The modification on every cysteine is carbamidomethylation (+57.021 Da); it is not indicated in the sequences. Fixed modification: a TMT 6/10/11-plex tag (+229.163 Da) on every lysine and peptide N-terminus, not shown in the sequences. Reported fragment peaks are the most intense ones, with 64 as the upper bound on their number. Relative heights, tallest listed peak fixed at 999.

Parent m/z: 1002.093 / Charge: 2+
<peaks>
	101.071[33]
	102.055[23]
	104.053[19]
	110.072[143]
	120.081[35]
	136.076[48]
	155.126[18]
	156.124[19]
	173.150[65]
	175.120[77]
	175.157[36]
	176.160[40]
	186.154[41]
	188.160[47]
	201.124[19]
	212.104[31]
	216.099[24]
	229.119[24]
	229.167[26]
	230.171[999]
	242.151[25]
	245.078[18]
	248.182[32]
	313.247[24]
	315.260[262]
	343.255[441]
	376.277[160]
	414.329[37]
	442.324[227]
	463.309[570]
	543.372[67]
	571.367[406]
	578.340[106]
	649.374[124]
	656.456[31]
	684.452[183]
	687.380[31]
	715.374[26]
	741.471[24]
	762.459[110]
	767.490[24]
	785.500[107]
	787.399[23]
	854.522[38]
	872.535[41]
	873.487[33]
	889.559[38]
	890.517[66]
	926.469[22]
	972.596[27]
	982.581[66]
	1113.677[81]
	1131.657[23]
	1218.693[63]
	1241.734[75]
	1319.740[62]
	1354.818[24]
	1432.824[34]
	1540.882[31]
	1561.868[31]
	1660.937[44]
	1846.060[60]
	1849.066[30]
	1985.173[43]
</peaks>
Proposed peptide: IVELTSQLQLADSK, 0.99
Chemical formula: C83[13C]8H157N19[15N]2O28; Monoisotopic mass: 2002.1716 Da; Cleavages seen: 12 of 13; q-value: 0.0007; Protein match: Protein phosphatase 1 regulatory subunit 21 (PPP1R21, Q6ZMI0); Species: Homo sapiens; Observed mass: 2002.171 Da
Peak annotations: {"Q immonium": 101.07, "E immonium": 102.06, "internal VE-CO": 201.12, "internal SQ": 216.10, "internal VE": 229.12, "intact tag": 230.17, "internal QL": 242.15, "a1": 315.26, "b1": 343.26, "y1": 376.28, "a2": 414.33, "b2": 442.32, "y2": 463.31, "a3": 543.37, "b3": 571.37, "y3": 578.34, "y4": 649.37, "a4": 656.46, "b4": 684.45, "y5": 762.46, "b5-H2O": 767.49, "b5": 785.50, "b6-H2O": 854.52, "b6": 872.54, "y6-NH3": 873.49, "y6": 890.52, "b7-H2O": 982.58, "b8": 1113.68, "y8": 1131.66, "y9": 1218.69, "b9": 1241.73, "y10": 1319.74, "b10": 1354.82, "y11": 1432.82, "b12": 1540.88, "y12": 1561.87, "y13": 1660.94}

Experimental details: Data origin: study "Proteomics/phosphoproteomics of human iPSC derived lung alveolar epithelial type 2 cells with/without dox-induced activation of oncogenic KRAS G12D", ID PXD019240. Taxon: Homo sapiens. The sample: strain: iPSC line with NKX2-1 GFP and SFTPC tdTomato reporters; material: iPSC-derived alveolar epithelial type 2 cells; genotype: doxycycline-inducible KRAS G12D in AAVS1; extract: whole proteome; tmt mix: doxycycline vs vehicle. The sample was digested using trypsin. Mass spectrometer: Q Exactive HF-X. Multiply charged fragments may be listed at their singly charged m/z, since the data were charge-deconvoluted.